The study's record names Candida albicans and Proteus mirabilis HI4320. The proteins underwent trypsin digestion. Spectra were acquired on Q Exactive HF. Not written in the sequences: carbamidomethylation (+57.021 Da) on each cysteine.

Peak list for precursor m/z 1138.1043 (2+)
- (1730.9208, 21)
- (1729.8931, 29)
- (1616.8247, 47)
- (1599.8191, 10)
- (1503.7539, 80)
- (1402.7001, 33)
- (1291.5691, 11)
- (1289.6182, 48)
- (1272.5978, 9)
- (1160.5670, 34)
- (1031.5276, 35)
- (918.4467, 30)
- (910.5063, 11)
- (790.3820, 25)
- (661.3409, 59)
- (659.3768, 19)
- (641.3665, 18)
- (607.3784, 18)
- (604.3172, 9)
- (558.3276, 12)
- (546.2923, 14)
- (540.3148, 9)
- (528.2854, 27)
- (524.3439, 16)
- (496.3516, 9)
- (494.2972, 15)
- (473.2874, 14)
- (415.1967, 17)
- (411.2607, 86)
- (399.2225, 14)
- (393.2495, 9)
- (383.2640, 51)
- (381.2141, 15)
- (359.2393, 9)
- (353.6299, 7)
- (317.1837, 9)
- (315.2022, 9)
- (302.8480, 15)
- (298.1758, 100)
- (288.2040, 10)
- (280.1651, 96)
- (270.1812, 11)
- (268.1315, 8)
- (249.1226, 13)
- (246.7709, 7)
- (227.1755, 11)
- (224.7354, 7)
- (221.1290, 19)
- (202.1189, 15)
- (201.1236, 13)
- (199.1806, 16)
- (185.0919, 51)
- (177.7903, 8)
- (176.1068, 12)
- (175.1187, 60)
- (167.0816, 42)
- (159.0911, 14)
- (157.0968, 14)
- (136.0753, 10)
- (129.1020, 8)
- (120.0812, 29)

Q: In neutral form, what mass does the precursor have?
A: Multiplying (m/z − 1.00728) by 2 gives a neutral mass of 2274.194 Da.

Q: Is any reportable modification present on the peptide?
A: Negative.

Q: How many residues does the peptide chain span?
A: The peptide is 20 residues long.

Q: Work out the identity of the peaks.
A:
| m/z | ion |
|---|---|
| 120.08 | imm. F |
| 157.10 | int. PS-CO |
| 167.08 | int. PS-H2O |
| 175.12 | y1 |
| 185.09 | int. PS |
| 199.18 | int. LI-CO |
| 201.12 | int. SL |
| 221.13 | a2 |
| 227.18 | int. LI |
| 249.12 | b2 |
| 280.17 | int. PSL-H2O |
| 288.20 | y2 |
| 298.18 | int. PSL |
| 359.24 | y3 |
| 399.22 | int. TPSL |
| 411.26 | int. PSLI |
| 415.20 | b4-H2O |
| 473.29 | y4 |
| 524.34 | int. PSLII |
| 528.29 | b5-H2O |
| 546.29 | b5 |
| 604.32 | y5 |
| 641.37 | b6-H2O |
| 659.38 | b6 |
| 661.34 | y6 |
| 790.38 | y7 |
| 918.45 | y8 |
| 1031.53 | y9 |
| 1160.57 | y10 |
| 1272.60 | y11-NH3 |
| 1289.62 | y11 |
| 1402.70 | y12 |
| 1503.75 | y13 |
| 1599.82 | y14-NH3 |
| 1616.82 | y14 |
| 1729.89 | y15 |

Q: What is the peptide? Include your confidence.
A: FTPSLIITLEELQEGMNALR
Probability: 99%

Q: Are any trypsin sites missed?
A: Missed cleavages: none.